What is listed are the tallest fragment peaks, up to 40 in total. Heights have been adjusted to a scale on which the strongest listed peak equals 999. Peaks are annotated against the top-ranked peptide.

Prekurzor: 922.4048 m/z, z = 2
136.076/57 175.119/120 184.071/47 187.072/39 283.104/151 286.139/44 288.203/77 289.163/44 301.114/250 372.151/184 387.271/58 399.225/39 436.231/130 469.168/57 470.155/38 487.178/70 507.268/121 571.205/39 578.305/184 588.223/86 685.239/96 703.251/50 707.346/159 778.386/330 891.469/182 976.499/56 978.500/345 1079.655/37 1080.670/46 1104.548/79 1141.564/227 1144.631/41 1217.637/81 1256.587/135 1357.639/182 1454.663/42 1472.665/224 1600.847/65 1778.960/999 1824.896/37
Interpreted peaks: 136.076 = imm Y | 175.119 = y(1) | 571.205 = b(5)-H2O | 685.239 = b(6)-H2O | 703.251 = b(6) | 891.469 = y(7) | 978.500 = y(8) | 1141.564 = y(9)
ID: [Formyl]-ESEQSNYSM[Oxidation]HPVVHR 0.30

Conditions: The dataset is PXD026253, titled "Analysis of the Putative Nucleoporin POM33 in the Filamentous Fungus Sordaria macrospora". The sample comes from Sordaria macrospora. Sample conditions: material: mycelium; medium: biomalt maize medium (BMM), liquid; time: 3 days growth; extract: anti-TagRFP-T pulldown, in-gel tryptic digest. Proteolysis was carried out with trypsin. Note that the instrument was Q Exactive HF. Fragment peaks have been charge-reduced to 1+ wherever their charge could be determined.